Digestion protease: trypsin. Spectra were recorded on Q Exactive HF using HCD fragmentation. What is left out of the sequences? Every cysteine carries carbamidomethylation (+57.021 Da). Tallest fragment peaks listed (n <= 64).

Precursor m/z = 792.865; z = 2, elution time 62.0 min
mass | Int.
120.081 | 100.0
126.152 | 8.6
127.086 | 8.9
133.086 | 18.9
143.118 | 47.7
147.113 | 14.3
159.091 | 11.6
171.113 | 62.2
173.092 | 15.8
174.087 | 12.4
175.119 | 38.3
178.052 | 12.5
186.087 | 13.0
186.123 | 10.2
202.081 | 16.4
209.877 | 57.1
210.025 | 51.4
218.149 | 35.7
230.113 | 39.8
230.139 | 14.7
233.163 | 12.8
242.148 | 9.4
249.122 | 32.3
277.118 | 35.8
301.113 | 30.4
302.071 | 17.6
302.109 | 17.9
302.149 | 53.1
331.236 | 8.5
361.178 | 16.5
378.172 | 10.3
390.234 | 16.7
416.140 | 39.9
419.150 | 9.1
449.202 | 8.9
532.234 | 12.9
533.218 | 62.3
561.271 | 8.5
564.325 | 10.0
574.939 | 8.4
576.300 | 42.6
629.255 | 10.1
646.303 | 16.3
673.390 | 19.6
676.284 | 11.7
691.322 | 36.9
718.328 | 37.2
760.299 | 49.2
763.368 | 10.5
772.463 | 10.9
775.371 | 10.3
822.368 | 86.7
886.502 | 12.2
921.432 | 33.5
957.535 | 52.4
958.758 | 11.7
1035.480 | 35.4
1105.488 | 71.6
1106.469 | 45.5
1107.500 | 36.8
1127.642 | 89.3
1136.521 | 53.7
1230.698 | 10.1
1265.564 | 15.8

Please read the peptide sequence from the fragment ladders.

The precursor appears at m/z 792.865 with charge 2+; its neutral mass is 1583.715 Da.

y ions: C-terminus first, starting mass water plus a proton (19.018):
y1 147.113: +128.095 = K
y2 218.149: +71.036 = A
y4 390.234: +172.085 = possibly A + T (order not shown)
y(n) 576.300: +186.066 = possibly W, or A + D, or E + G (order not shown)
y(n) 691.322: +115.022 = possibly D
y(n) 822.368: +131.046 = M
y(n) 921.432: +99.064 = V
y(n) 1035.480: +114.048 = N
y(n) 1136.521: +101.041 = T
y(n) 1265.564: +129.043 = E
Delta (MH+ - last y): 319.16 = possibly R + Y (order not shown)

b-ion series, N-terminus onward, starting at 1.007 (a proton):
b2 173.092: +172.085 = possibly A + T (order not shown)
b4 449.202: +276.110 = possibly E + F (order not shown)
b(n) 763.368: +314.166 = possibly K + W (order not shown)

From b 173.092, y 1265.564 and the neutral mass: 147.07 = F

Putting the steps together: {172.085}FETNVM{115.022}{186.066}{172.085}AK. This is not a full sequence.

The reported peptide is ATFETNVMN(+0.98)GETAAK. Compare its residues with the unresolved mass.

172.085 Da is AT, whose residues add up to 172.085.
115.022 Da is N(+0.98), whose residues add up to 115.027.
186.066 Da is GE, whose residues add up to 186.064.
172.085 Da is TA, whose residues add up to 172.085.
The peptide's calculated mass is 1583.714 Da.

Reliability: 0.99
Peak assignments:
- 147.113: y1
- 218.149: y2
- 390.234: y4
- 576.300: y6
- 691.322: y7
- 822.368: y8
- 921.432: y9
- 1035.480: y10
- 1136.521: y11
- 1265.564: y12
- 173.092: b2
- 449.202: b4
- 763.368: b7
- 302.149: b3-H2O
- 532.234: b5-H2O
- 120.081: imm(F)